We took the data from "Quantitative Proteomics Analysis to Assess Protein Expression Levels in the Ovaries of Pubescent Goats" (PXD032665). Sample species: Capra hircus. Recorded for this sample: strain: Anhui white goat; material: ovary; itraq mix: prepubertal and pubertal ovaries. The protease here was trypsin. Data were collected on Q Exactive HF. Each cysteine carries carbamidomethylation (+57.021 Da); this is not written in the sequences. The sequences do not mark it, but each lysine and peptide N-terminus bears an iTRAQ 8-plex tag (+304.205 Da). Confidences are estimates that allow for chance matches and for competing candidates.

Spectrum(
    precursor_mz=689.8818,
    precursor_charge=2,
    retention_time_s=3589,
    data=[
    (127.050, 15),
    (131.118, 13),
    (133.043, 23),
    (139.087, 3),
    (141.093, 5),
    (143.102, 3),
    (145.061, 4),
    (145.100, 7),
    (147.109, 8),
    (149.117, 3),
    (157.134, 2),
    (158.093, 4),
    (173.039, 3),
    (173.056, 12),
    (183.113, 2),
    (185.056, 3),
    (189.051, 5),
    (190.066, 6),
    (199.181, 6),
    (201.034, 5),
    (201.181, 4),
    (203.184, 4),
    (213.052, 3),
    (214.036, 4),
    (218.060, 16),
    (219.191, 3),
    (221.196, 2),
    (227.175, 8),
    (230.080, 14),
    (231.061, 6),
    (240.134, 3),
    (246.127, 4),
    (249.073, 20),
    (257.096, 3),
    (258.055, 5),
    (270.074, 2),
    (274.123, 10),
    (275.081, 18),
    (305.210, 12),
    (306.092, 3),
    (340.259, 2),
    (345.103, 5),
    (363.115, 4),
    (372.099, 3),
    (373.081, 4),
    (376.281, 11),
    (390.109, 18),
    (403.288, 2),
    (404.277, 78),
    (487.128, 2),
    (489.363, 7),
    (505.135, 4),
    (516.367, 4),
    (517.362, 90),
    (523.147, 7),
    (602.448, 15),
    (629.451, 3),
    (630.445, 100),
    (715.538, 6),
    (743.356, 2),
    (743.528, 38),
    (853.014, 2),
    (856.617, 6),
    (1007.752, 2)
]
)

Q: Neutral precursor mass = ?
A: (m/z − 1.00728) × 2 = 1377.749 Da.

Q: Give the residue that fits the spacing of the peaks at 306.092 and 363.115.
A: The spacing of 57.023 matches glycine (G), whose residue mass is 57.021.

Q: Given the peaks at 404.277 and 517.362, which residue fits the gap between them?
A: The peaks are 113.085 apart, matching leucine or isoleucine (L/I) with residue mass 113.084.

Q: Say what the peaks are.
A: y2 +DD (249.073) | y3 +G (306.092) | y4 +G (363.115) | y5 +C (523.147) | b1 +V (404.277) | b2 +L (517.362) | b3 +L (630.445) | b4 +I (743.528) | b5 +L (856.617) | y2-H2O (231.061) | y4-H2O (345.103) | y5-H2O (505.135) | a1 (376.281) | a2 (489.363) | a3 (602.448) | a4 (715.538) | internal-GD-CO (145.061) | internal-GD (173.056) | internal-CG-CO (190.066) | internal-LL-CO (199.181) | internal-CG (218.060) | internal-LL (227.175) | internal-LC-CO (246.127) | internal-LC (274.123) | internal-CGG (275.081) | internal-LLI (340.259) | internal-CGGD (390.109) | imm. C(cam) (133.043) | whole tag (305.210)

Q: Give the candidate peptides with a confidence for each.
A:
* VLLILCGGDD | 99%

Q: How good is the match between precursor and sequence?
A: The deviation from the calculated m/z of 689.8813 is +0.7 ppm.

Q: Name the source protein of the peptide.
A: Annexin (A0A8C2NUZ1), residues 312 to 321; it is shared, with other genes numbering 2.

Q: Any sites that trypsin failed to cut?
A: No site was missed.

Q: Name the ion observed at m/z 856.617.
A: The m/z 856.617 peak is b5, meaning the first 5 residues (VLLIL), charge 1+.